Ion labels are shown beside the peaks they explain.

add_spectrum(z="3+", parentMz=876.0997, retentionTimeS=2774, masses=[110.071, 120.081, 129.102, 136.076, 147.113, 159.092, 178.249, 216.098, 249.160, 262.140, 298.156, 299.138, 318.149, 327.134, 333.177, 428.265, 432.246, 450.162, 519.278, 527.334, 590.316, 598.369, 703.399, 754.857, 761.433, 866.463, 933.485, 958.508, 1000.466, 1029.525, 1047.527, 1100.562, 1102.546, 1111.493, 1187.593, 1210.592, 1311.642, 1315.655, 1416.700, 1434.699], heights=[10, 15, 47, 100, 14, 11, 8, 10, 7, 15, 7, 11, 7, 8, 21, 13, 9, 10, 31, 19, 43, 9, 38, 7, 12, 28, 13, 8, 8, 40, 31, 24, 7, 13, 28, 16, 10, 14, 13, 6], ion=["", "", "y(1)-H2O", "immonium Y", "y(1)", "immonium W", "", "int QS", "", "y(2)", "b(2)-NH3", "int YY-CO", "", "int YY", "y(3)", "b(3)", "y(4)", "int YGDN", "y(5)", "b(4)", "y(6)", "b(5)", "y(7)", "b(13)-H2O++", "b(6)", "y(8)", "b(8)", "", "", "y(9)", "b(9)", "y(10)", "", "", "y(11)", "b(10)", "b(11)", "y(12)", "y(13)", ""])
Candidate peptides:
1. KWIVAYGDNYTQSAYYLASVADK	99%
Mods: none
Elemental formula: C122H176N28O37
Precursor error: +0.8 ppm
Matched intensity: 88%
Bonds covered: 19 of 22
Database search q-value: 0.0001
Source protein: Signal peptide peptidase SppA (sppA, A0A2G8IBV3)
Position in protein: 128-150
Protein's organism: Prevotella intermedia
Measured neutral mass: 2625.277 Da
Residues whose order the peaks leave open: K1-I3, G7-D8

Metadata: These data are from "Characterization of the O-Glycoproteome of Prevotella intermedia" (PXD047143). The material is from Prevotella intermedia ATCC 25611 = DSM 20706. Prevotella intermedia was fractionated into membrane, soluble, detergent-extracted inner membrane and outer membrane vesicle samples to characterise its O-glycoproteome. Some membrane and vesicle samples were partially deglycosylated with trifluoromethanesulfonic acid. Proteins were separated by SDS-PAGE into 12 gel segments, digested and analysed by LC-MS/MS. The sample: strain: ATCC 25611. Proteolysis was carried out with trypsin. Note that the instrument was Orbitrap Fusion Lumos.